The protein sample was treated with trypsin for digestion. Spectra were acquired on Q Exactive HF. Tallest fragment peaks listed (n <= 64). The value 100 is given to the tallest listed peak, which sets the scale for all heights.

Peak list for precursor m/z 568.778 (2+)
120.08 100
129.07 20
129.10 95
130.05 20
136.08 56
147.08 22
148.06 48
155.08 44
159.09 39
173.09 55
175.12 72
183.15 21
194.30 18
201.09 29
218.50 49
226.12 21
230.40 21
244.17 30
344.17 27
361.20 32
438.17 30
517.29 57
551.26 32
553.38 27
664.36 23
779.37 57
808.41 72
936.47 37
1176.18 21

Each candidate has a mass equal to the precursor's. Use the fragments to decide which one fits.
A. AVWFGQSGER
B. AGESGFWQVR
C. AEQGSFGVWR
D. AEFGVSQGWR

The answer is AEQGSFGVWR, option C.

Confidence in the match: 0.99
Peak labels:
immonium F: 120.08
y1: 175.12
y7: 808.41
y4: 517.29
a2: 173.09
immonium W: 159.09
y8: 936.47
y2: 361.20
b2: 201.09
y2-NH3: 344.17
y5: 664.36